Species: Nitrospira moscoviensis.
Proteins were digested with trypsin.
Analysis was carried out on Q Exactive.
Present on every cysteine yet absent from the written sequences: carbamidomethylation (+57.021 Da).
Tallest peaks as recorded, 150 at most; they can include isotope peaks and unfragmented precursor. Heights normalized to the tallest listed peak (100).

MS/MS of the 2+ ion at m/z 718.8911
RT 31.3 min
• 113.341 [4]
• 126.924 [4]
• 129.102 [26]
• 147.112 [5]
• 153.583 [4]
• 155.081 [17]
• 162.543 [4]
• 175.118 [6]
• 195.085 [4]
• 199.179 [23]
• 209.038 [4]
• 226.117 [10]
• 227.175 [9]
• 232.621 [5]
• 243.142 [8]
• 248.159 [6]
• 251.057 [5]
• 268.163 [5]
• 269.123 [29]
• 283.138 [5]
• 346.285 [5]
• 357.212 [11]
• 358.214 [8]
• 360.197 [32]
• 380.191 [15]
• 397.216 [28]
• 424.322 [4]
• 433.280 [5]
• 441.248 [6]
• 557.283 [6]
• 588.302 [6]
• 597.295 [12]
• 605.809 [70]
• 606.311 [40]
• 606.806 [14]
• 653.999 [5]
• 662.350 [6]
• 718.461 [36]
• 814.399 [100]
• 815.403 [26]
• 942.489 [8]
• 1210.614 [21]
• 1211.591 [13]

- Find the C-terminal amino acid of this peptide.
  Residue: arginine (R).

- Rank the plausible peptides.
  ILPGNKPELDGAGR
Certainty: 99%
Also possible: -

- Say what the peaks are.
  155.081 = PG internal; 175.118 = y1+; 199.179 = a2+; 227.175 = b2+; 243.142 = NK internal; 268.163 = LPG internal; 269.123 = PGN internal; 360.197 = y4+; 397.216 = PGNK internal; 557.283 = y11++; 588.302 = y6+; 597.295 = y12-NH3++; 605.809 = y12++; 606.311 = y12++ iso1; 662.350 = y13++; 814.399 = y8+; 815.403 = y8+ iso1; 942.489 = y9+; 1210.614 = y12+